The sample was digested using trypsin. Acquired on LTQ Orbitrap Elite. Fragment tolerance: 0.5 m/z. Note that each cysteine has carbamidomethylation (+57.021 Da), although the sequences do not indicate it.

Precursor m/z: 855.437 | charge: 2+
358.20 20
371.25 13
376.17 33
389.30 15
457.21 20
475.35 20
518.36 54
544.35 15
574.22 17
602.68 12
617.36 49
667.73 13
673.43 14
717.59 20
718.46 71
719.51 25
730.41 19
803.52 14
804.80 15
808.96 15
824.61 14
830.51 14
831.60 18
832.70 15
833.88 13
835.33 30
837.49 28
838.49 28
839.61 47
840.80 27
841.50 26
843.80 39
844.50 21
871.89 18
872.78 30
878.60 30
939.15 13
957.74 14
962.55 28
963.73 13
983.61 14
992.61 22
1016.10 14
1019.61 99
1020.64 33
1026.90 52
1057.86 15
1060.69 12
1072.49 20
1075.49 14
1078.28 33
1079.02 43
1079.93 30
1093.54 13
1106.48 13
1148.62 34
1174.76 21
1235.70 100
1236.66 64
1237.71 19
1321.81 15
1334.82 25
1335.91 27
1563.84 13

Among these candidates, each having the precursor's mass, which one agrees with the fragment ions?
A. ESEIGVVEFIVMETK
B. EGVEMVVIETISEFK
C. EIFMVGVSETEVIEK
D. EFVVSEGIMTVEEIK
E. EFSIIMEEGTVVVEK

EFVVSEGIMTVEEIK, labeled D.

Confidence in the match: confident, 99%
Peak identities: 389.30 y3 +EIK; 518.36 y4 +E; 617.36 y5 +V; 718.46 y6 +T; 962.55 y8 +IM; 1019.61 y9 +G; 1148.62 y10 +E; 1235.70 y11 +S; 1334.82 y12 +V; 717.59 y13++ +V; 376.17 b3 +EFV; 475.35 b4 +V; 992.61 b9; 1093.54 b10 +T; 1321.81 b12 +VE; 1563.84 b14 +EI; 371.25 y3-H2O; 358.20 b3-H2O; 457.21 b4-H2O; 544.35 b5-H2O; 673.43 b6-H2O; 730.41 b7-H2O; 1075.49 b10-H2O; 719.51 y6 iso1; 963.73 y8 iso1; 1020.64 y9 iso1; 1236.66 y11 iso1